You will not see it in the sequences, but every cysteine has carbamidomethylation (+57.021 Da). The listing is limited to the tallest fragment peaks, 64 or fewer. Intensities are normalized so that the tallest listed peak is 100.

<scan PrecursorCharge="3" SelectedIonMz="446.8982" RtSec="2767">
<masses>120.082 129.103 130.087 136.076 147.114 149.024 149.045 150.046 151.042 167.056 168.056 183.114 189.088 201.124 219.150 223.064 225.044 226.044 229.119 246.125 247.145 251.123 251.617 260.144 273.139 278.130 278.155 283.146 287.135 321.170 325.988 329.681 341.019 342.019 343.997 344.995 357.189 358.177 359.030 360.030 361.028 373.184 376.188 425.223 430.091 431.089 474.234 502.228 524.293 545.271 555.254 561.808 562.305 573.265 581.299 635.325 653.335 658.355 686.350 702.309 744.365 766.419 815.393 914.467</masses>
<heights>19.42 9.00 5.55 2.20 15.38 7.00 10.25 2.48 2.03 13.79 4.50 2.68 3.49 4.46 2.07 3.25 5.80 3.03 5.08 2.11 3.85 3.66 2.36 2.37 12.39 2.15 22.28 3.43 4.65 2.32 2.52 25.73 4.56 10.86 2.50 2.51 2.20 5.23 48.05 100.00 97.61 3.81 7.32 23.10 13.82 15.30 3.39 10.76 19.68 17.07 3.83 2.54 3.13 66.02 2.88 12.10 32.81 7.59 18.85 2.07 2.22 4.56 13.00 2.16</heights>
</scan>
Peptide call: SEREAIEVFMK, confident, 99%
Molecular formula: C58H95N15O19S | Calculated monoisotopic mass: 1337.6649 Da | Explained intensity: 45% | Order taken from the database: S1-E2
Identified fragments: 120.08 (imm. F); 129.10 (y1-18); 130.09 (y1-17); 147.11 (y1); 189.09 (a2); 251.62 (b4^2); 260.14 (y2-18); 278.13 (b5-18^2); 278.16 (y2); 287.14 (b5^2); 357.19 (int REA); 358.18 (int EVF-18); 373.18 (b3); 376.19 (int EVF); 425.22 (y3); 474.23 (a4); 502.23 (b4); 524.29 (y4); 545.27 (a5); 555.25 (b5-18); 561.81 (y9^2); 562.31 (y9^2 13C); 573.27 (b5); 635.33 (y5-18); 653.34 (y5); 658.36 (a6); 686.35 (b6); 766.42 (y6); 815.39 (b7); 914.47 (b8)

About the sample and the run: Taxon: Homo sapiens. Method used for fragmentation: HCD.